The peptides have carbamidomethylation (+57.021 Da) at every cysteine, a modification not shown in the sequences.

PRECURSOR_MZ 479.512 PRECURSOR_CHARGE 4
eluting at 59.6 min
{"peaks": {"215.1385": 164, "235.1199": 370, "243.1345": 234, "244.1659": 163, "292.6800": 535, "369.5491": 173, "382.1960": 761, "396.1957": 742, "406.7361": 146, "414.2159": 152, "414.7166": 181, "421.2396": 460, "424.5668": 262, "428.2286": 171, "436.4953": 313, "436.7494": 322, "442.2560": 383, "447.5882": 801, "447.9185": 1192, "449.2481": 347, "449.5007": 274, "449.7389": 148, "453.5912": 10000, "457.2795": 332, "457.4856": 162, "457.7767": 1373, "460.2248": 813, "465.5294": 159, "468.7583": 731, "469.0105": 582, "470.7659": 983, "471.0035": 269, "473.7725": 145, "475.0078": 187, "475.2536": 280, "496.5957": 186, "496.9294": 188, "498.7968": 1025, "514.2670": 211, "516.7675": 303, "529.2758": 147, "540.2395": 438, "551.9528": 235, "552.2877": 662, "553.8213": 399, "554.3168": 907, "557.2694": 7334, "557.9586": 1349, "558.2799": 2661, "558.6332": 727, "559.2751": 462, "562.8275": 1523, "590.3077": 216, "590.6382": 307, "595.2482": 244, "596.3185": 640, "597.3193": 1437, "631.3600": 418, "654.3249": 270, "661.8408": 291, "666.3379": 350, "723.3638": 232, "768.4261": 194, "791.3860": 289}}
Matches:
1. [+43.0058]-ERVEPHQLAIDRPSPK, medium, 80%
Observed mass: 1914.019 Da
Assignments:
235.12: internal PH
244.17: y2
292.68: y5^2
396.20: b6^2
406.74: y7^2
421.24: y11^3
428.23: b3
436.50: y15^4
436.75: y15^4+i
442.26: y8^2
453.59: y12^3
460.22: b7^2
475.01: precursor-18^4
475.25: precursor-17^4
496.60: b12^3
496.93: b12^3+i
498.80: y9^2
516.77: b8^2
529.28: a4
540.24: b4-17
552.29: b9^2
553.82: y10-18^2
554.32: y10-17^2
557.27: b4
557.96: b14^3
562.83: y10^2
590.31: b15^3
590.64: b15^3+i
631.36: y11^2
654.32: b5
666.34: b11^2
791.39: b6

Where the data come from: Sample origin: Mus musculus. Experimental condition: run type: fraction series; strain: C57BL/6; material: cerebellum; extract: synaptosome fraction; treatment: DSSO cross-linking; fraction: SCX fraction 19. For digestion, trypsin was used. Note that the data were acquired on LTQ Orbitrap Elite with CID fragmentation.